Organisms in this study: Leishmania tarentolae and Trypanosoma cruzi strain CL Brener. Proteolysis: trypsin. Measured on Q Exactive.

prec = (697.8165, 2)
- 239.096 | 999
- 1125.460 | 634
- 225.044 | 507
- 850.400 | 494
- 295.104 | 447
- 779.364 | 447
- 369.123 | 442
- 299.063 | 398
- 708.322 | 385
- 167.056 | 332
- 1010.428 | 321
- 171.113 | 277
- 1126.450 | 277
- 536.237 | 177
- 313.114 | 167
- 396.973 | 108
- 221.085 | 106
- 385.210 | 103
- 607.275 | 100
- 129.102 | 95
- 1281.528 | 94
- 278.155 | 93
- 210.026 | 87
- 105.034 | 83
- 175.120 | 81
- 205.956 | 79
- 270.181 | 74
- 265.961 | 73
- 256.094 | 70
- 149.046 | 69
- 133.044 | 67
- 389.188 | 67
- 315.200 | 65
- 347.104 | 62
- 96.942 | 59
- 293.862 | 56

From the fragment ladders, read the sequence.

The precursor ion at m/z 697.8165 carries charge 2+, so its neutral mass is 1393.618 Da.

The y ions, taken from the C-terminus, build up from water plus a proton (19.018):
y2 278.155: +259.137 = perhaps K + M (order unknown)
y4 536.237: +258.082 = possibly E + E
y5 607.275: +71.038 = A
y6 708.322: +101.047 = T
y7 779.364: +71.042 = A
y8 850.400: +71.036 = A
y9 1010.428: +160.028 = C(+57.02)
y10 1125.460: +115.032 = D
The whole peptide (MH+) lies 269.17 above the last y ion, matching perhaps L/I + R (order unknown)

b series from the N-terminal end, starting value H+ (1.007):
b2 171.113: +170.106 = perhaps A + V, or G + L/I (order unknown)
b3 270.181: +99.068 = V
b4 385.210: +115.029 = D

That gives {170.106}VDC(+57.02)AATA{258.082}{259.137}; these steps do not settle the rest.

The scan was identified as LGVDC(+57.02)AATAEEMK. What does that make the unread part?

- LG: calculated 170.106, observed 170.106
- EE: calculated 258.085, observed 258.082
- MK: calculated 259.135, observed 259.137
Whole peptide: calculated 1393.622 Da, measured 1393.618.

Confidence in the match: very strong
Ions assigned:
  129.102 y1-H2O+
  133.044 imm. C(cam)
  171.113 b2+
  270.181 b3+
  278.155 y2+
  347.104 internal DC(+57.02)A
  385.210 b4+
  389.188 y3-H2O+
  536.237 y4+
  607.275 y5+
  708.322 y6+
  779.364 y7+
  850.400 y8+
  1010.428 y9+
  1125.460 y10+
  1281.528 y12+